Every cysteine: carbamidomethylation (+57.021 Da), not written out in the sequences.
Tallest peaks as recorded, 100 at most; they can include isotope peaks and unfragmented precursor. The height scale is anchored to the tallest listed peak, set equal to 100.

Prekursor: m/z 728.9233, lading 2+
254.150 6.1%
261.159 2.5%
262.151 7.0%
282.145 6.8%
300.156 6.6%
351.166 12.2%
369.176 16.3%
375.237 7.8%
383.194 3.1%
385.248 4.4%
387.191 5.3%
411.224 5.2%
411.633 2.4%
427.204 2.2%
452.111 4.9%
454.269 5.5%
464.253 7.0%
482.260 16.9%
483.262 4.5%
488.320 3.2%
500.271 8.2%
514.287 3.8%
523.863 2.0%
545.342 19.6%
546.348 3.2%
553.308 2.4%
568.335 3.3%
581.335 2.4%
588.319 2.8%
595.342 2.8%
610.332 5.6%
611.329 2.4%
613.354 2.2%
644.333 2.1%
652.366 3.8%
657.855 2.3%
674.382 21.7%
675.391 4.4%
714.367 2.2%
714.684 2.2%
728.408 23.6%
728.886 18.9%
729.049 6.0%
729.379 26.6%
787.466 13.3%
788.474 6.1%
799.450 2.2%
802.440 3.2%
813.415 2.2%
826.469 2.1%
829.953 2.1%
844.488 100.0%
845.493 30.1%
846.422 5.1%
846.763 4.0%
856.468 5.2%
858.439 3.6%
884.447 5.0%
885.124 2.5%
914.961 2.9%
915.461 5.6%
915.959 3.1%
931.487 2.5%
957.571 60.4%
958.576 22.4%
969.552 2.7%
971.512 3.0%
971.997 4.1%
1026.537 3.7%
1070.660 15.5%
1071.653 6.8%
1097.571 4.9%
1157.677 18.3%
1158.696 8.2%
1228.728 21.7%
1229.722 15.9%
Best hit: EVASLLGLEGLLSR (very high, 99%)
Elemental formula: C64H113N17O21 | Calculated mass: 1455.8297 Da | Precursor mass error: +1.6 ppm | Explained intensity: 65% | Backbone bonds with an ion: 11 of 13 | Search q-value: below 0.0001 | From protein: Sugar ABC transporter, ATP-binding protein (MXAN_7225, Q1CW85) | Position in protein: 117-130 | Residues whose order the peaks leave open: E1-V2, S13-R14
Annotation: {"262.151": "y2", "282.145": "b3-H2O", "300.156": "b3", "369.176": "b4-H2O", "375.237": "y3", "385.248": "internal ASLL", "387.191": "b4", "482.260": "b5-H2O", "483.262": "b5-H2O+i", "488.320": "y4", "500.271": "b5", "545.342": "y5", "546.348": "y5+i", "595.342": "b6-H2O", "613.354": "b6", "652.366": "b7-H2O", "674.382": "y6", "675.391": "y6+i", "787.466": "y7", "788.474": "y7+i", "826.469": "y8-H2O", "844.488": "y8", "845.493": "y8+i", "957.571": "y9", "958.576": "y9+i", "1070.660": "y10", "1157.677": "y11", "1228.728": "y12", "1229.722": "y12+i"}

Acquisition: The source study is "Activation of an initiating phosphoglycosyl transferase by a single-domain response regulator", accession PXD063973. The sample is from Myxococcus xanthus DK 1622. Sample conditions: strain: DK1622 background; material: cells. Proteolytic enzyme: trypsin. The measurements used Orbitrap Exploris 480 as the mass spectrometer and HCD for fragmentation.